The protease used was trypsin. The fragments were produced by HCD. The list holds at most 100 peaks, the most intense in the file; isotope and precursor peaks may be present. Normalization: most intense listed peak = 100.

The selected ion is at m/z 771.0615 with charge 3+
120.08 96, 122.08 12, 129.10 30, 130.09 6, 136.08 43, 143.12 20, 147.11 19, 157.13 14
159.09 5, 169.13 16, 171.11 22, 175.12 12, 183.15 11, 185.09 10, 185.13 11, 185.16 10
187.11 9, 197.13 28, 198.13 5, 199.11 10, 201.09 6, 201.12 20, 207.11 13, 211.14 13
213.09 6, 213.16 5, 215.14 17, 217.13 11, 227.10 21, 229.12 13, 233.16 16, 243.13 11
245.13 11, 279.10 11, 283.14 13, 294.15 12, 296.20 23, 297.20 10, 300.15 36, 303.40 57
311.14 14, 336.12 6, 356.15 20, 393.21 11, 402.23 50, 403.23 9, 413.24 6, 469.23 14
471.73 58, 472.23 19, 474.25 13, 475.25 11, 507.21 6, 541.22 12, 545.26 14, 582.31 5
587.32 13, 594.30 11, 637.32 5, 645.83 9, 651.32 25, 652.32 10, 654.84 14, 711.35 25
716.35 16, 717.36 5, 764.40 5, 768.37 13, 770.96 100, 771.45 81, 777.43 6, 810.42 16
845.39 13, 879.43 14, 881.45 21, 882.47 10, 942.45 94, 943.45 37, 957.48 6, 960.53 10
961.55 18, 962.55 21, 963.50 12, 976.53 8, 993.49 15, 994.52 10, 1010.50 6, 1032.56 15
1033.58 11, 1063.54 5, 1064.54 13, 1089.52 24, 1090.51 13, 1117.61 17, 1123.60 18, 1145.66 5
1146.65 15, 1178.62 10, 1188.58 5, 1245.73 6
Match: VAEIPEELLEVFPEEGQPGTK 0.99
Modifications: none
Calculated mass: 2310.1631 Da
Precursor mass error: -0.2 ppm
Share of listed intensity explained: 41%
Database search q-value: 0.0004
Annotated peaks:
147.11 → y1+
402.23 → y4+
587.32 → y6+
716.35 → y7+
845.39 → y8+
942.45 → y9+
471.73 → y9++
1089.52 → y10+
545.26 → y10++
1188.58 → y11+
171.11 → b2+
300.15 → b3+
413.24 → b4+
768.37 → b7+
881.45 → b8+
1123.60 → b10+
129.10 → y1-H2O+
130.09 → y1-NH3+
976.53 → b9-H2O+
143.12 → a2+
356.15 → int PEE
469.23 → int EIPE
541.22 → int PEEGQ
582.31 → int PEELL
711.35 → int PEELLE
120.08 → immonium F
403.23 → y4+ iso1
472.23 → y9++ iso1
717.36 → y7+ iso1
943.45 → y9+ iso1